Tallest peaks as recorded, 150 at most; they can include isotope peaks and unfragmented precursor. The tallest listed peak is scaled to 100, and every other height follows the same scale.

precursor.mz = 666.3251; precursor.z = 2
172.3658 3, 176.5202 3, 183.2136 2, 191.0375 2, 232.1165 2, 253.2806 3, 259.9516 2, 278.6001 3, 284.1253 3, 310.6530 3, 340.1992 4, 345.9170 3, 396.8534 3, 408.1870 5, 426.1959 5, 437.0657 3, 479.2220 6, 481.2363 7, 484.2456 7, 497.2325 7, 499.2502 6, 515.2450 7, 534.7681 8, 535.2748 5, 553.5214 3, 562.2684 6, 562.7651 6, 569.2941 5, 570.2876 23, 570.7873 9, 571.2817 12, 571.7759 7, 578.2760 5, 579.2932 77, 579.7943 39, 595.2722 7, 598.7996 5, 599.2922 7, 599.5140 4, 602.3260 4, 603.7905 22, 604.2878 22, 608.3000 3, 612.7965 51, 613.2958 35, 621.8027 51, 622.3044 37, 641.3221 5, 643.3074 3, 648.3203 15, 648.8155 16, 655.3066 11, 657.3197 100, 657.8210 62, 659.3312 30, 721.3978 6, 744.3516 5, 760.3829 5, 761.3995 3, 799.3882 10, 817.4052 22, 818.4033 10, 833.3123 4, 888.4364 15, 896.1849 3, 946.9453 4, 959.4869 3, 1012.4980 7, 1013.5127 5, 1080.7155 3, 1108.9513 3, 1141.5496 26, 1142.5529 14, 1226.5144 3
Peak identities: 659.3312 [y6], 760.3829 [y7 +T], 817.4052 [y8 +G], 888.4364 [y9 +A], 959.4869 [y10 +A], 579.2932 [y12++ +PT], 515.2450 [b6], 1012.4980 [b11], 1141.5496 [b12 +E], 571.2817 [b12++], 621.8027 [b13++ +T], 641.3221 [y6-H2O], 799.3882 [y8-H2O], 570.2876 [y12-H2O++], 426.1959 [b5-H2O], 497.2325 [b6-H2O], 655.3066 [b8-H2O], 562.2684 [b12-H2O++], 562.7651 [b12-NH3++], 612.7965 [b13-H2O++], 657.3197 [precursor-H2O++], 340.1992 [int. PNK], 499.2502 [int. PTAAGT], 570.7873 [y12-H2O++ 13C], 579.7943 [y12++ 13C], 613.2958 [b13-H2O++ 13C], 622.3044 [b13++ 13C], 657.8210 [precursor-H2O++ 13C], 818.4033 [y8 13C], 1142.5529 [b12 13C]
Candidate: SSPTAAGTPNKETA
How sure: 0.99
PTMs: none
Theoretical neutral mass: 1330.6365 Da
Mass error: -0.6 ppm
Protein match: Caldesmon (CALD1, Q05682)
Observed mass: 1330.636 Da
Order not shown by the fragments: P3-T4, P9-K11

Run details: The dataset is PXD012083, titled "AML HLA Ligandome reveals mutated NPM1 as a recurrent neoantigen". Sample source (organism): Homo sapiens. Which protease was used? None; the peptides were measured undigested. The technique used to fragment the peptides was CID.